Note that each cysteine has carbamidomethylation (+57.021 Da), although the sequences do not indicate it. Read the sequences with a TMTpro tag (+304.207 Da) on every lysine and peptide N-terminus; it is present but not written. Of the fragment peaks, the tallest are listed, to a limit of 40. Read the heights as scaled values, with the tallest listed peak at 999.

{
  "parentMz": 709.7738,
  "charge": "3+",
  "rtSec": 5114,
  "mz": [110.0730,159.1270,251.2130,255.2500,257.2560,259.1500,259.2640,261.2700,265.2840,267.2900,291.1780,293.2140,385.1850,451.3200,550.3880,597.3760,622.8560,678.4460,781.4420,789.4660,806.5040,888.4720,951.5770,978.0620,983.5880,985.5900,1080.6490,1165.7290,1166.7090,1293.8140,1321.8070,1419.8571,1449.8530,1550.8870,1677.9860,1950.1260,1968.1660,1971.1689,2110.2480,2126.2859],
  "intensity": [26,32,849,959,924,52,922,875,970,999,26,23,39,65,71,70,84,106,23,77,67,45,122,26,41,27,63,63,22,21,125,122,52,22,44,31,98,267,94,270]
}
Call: KVDELQQQVK [90%]
Modifications: only the fixed ones | Calculated monoisotopic mass: 2126.2881 Da | Precursor error: +5.4 ppm | Share of listed intensity explained: 8% | Source protein: Golgin subfamily A member 5 (Golga5, G3I1H4) | Protein positions: 408-417 | Protein's organism: Cricetulus griseus | Measured neutral mass: 2126.300 Da | Order not fixed by the main ion series: K1-E4
Assignments: 451.3200 -> y1, 550.3880 -> y2, 678.4460 -> y3, 806.5040 -> y4, 1080.6490 -> b4, 597.3760 -> b5(2+), 1321.8070 -> b6, 1449.8530 -> b7, 789.4660 -> b8(2+)

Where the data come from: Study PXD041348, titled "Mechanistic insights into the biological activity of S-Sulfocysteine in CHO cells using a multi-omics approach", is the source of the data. The sample was prepared from Cricetulus griseus. Recorded for this sample: run type: fraction series; strain: CHO-K1 GS; material: cells; extract: tryptic peptides, high pH reversed-phase fraction; fraction: fraction 3. Digest: trypsin. Instrument = timsTOF Pro.